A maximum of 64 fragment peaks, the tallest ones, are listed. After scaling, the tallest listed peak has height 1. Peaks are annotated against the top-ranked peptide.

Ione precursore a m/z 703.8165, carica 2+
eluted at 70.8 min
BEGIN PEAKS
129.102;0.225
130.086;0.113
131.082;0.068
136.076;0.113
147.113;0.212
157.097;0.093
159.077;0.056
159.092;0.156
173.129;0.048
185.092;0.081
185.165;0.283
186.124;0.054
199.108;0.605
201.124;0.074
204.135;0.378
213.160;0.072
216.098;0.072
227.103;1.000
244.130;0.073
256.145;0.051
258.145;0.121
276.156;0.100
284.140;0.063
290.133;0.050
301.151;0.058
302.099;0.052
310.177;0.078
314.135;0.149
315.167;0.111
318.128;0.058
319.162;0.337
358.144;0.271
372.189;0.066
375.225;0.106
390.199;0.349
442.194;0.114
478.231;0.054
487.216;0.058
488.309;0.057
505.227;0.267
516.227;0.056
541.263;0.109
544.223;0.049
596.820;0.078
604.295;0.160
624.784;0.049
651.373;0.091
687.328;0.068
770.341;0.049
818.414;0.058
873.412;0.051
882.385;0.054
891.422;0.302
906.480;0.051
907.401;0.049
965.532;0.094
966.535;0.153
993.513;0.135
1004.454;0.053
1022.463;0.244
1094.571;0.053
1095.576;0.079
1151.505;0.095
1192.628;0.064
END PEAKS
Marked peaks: 147.11 = y1, 204.14 = y2, 319.16 = y3, 390.20 = y4, 505.23 = y5, 604.30 = y6, 891.42 = y8, 1022.46 = y9, 1151.51 = y10, 624.78 = y11²⁺, 159.08 = b2, 129.10 = y1-H2O, 130.09 = y1-NH3, 186.12 = y2-H2O, 301.15 = y3-H2O, 372.19 = y4-H2O, 487.22 = y5-H2O, 687.33 = y7-H2O, 873.41 = y8-H2O, 1004.45 = y9-H2O, 131.08 = a2, 302.10 = int DAN[Deamidated], 314.14 = int SPE, 358.14 = int PEM, 544.22 = int PEMW, 159.09 = imm(W)
Proposed peptide: ASPEMWTVDAN[Deamidated]GK, very strong, 99%
Modified residues: deamidation on N11
Monoisotopic mass: 1405.6184 Da
Error: +0.0 ppm
Share of listed intensity explained: 46%
Species: Fusobacterium nucleatum
Residues whose order the peaks leave open: A1-S2, W6-T7

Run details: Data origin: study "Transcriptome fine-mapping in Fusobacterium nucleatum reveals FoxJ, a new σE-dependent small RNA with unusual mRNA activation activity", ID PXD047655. Sampled organism(s): Fusobacterium nucleatum subsp. nucleatum ATCC 23726. Experimental condition: strain: ATCC 23726; material: cells; genome: NZ_CP028109.1. Proteins were cut into peptides with trypsin. Instrument: Orbitrap Fusion (fragmentation by HCD).